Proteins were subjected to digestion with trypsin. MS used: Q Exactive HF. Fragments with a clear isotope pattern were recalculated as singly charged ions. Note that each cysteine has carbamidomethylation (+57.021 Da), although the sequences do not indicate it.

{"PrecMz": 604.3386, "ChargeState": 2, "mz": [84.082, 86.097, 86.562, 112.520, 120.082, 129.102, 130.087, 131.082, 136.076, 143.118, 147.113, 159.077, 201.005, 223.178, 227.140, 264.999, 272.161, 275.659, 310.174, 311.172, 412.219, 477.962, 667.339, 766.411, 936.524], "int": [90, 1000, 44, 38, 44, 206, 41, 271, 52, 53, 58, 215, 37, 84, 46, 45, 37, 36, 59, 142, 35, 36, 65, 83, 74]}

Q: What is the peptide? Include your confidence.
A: SALGLVSGNVYK
Estimated confidence: confident

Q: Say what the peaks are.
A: imm(L/I) (86.10) | a2 (131.08) | b2 (159.08) | y1-H2O (129.10) | b4-H2O (311.17) | imm(K-NH3) (84.08) | y7 (766.41) | y9 (936.52) | y6 (667.34) | y2 (310.17) | y1 (147.11) | imm(Y) (136.08) | y1-NH3 (130.09) | b3 (272.16)

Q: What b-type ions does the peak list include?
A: b2 and b3.

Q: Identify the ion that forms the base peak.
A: m/z 86.097 is labelled imm(L/I), which refers to the immonium ion of leucine or isoleucine.